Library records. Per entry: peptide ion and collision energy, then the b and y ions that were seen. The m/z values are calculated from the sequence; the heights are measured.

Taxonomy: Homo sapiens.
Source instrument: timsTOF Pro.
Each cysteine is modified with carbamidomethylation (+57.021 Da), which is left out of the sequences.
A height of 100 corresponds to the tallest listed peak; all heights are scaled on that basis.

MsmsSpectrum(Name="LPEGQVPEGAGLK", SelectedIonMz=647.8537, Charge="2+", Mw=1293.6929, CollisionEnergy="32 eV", mz_values=[671.3723, 525.2667, 955.5208, 445.2769, 340.1867, 1181.6161, 574.3195, 770.4407, 1084.5634, 898.4993, 624.3351, 1035.5105, 907.4520, 317.2183], intensity_values=[100, 63, 46, 43, 40, 36, 29, 26, 20, 20, 19, 19, 16, 8], annotation=["y7", "b5", "y10", "y5", "b3", "y12", "y6", "y8", "y11", "y9", "b6", "b11", "b9", "y3"])

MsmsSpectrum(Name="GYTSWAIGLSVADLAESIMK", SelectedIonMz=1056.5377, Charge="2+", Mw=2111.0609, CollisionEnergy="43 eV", mz_values=[779.3723, 1163.5977, 836.3937, 478.2694, 1076.5657, 977.4972, 666.2882, 906.4601, 595.2511, 791.4332, 949.4778, 278.1533, 391.2374, 409.1718, 322.1397, 607.3120, 1321.6423, 678.3491, 1036.5098, 1206.6154, 1446.7872, 1333.7031, 1276.6818, 1517.8243, 1505.7634, 1135.5782, 1434.7263], intensity_values=[100, 51, 39, 31, 28, 27, 23, 20, 19, 17, 16, 15, 12, 11, 10, 10, 9, 8, 8, 8, 8, 8, 7, 7, 4, 3, 3], annotation=["b7", "y11", "b8", "y4", "y10", "y9", "b6", "y8", "b5", "y7", "b9", "y2", "y3", "b4", "b3", "y5", "b13", "y6", "b10", "b12", "y14", "y13", "y12", "y15", "b15", "b11", "b14"])

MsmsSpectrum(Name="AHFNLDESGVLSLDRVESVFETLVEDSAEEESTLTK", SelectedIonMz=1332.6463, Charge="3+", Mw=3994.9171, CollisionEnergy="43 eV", mz_values=[549.3243, 1407.1824, 1209.5481, 827.3682, 807.4094], intensity_values=[100, 92, 62, 55, 45], annotation=["y5", "y25^2", "y11", "b7", "y7"])

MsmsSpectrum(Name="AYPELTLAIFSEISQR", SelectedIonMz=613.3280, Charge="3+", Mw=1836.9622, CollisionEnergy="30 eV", mz_values=[503.2936, 582.3246, 235.1077, 1264.6896, 1050.5579, 632.3362, 979.5207, 788.4189], intensity_values=[100, 74, 67, 67, 47, 45, 45, 40], annotation=["y4", "y10^2", "b2", "y11", "y9", "y5", "y8", "b7"])

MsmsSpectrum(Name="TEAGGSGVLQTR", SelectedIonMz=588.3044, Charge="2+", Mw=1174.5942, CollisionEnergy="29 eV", mz_values=[231.0975, 517.3093, 276.1666, 302.1347, 560.2311, 404.2252, 945.5112, 659.2995, 874.4741, 673.3992, 817.4526, 760.4312], intensity_values=[100, 84, 56, 56, 49, 49, 44, 39, 37, 34, 29, 20], annotation=["b2", "y4", "y2", "b3", "b7", "y3", "y10", "b8", "y9", "y6", "y8", "y7"])

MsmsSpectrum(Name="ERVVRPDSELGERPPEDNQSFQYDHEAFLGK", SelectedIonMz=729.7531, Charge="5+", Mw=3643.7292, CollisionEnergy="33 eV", mz_values=[426.7379, 540.2615, 801.4254, 535.3239, 964.4265, 664.3665, 916.4523, 737.4417], intensity_values=[100, 88, 85, 78, 62, 60, 50, 21], annotation=["b7^2", "y9^2", "y7", "y5", "y16^2", "y6", "y8", "b6"])

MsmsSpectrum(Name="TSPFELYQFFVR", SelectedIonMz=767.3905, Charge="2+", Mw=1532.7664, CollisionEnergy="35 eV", mz_values=[696.3828, 972.5302, 433.2082, 568.3242, 274.1874, 421.2558, 859.4461, 1345.6940, 675.3348, 1101.5728, 562.2507, 838.3981, 1248.6411], intensity_values=[100, 83, 81, 66, 54, 52, 51, 44, 40, 36, 28, 22, 6], annotation=["y5", "y7", "b4", "y4", "y2", "y3", "y6", "y10", "b6", "y8", "b5", "b7", "y9"])